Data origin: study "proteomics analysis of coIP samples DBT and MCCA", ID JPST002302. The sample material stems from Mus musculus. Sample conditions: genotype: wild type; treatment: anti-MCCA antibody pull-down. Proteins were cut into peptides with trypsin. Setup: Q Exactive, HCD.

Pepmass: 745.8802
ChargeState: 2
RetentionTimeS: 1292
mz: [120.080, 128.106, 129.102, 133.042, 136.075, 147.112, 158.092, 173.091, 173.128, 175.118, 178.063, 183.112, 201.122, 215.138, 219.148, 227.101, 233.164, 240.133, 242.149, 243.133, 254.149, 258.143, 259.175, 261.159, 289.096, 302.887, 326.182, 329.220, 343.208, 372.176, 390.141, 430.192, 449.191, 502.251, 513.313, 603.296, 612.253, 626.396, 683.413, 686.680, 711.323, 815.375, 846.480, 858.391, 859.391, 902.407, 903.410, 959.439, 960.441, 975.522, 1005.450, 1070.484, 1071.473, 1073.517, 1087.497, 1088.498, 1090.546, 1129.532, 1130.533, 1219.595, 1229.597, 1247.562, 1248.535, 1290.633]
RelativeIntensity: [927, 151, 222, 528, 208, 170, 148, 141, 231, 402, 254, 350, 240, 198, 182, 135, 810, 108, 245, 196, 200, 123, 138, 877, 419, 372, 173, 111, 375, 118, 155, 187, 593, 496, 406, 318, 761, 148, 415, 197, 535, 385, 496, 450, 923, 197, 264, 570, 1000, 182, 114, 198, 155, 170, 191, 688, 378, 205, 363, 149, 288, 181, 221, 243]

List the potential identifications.
VTAEN[Deamidated]EYGIGLPAR
Confidence in the match: very strong, 99%
Lower-ranked matches: none found

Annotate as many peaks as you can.
846.480 is y8; 683.413 is y7; 513.313 is y5; 175.118 is y1; 1090.546 is y10; 343.208 is y3; 1130.533 is b11-H2O; 183.112 is b2-H2O; 1290.633 is y12; 201.122 is b2; 173.128 is a2; 136.075 is immonium Y; 254.149 is b3-H2O; 975.522 is y9; 326.182 is y3-NH3; 1073.517 is y10-NH3; 1219.595 is y11; 158.092 is y1-NH3; 626.396 is y6